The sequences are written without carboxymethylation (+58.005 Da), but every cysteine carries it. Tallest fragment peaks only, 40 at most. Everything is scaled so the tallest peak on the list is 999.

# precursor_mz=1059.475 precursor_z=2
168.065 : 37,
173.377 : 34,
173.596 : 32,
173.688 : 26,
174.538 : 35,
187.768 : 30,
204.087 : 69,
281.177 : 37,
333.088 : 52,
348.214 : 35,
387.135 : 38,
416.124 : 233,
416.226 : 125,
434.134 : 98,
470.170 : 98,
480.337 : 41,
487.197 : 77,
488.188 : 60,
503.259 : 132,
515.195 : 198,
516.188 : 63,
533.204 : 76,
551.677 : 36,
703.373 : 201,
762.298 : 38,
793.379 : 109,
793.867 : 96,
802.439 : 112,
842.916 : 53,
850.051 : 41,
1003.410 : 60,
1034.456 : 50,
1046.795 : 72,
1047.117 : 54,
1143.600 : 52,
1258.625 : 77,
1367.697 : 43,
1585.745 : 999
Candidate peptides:
- CGNTVPDDDNQVVSLSPGSR, 90%
Calculated mass: 2116.9331 Da; Share of listed intensity explained: 68%; Bond coverage: 9 of 19; Order taken from the database: C1-N3, P6-D8, N10-V12, S14-L15, P17-R20
Fragment assignments: 333.088 -> b_3; 416.124 -> b_4-H2O; 416.226 -> y_4; 434.134 -> b_4; 503.259 -> y_5; 515.195 -> b_5-H2O; 533.204 -> b_5; 703.373 -> y_7; 793.379 -> y_15++; 802.439 -> y_8; 842.916 -> y_16++; 1143.600 -> y_11; 1258.625 -> y_12; 1585.745 -> y_15

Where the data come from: The sample was taken from Sus scrofa. Vocal fold dECM made by NaCl lysis, nuclease and isopropanol washes, then cryomilling. Lysates run as a single stacking gel band, reduced with DTT, alkylated with iodoacetic acid, trypsin digested. Nano-LC C18 3 h gradient, Orbitrap Fusion, HCD top speed. Cleavage enzyme: trypsin. The data come from Orbitrap Fusion.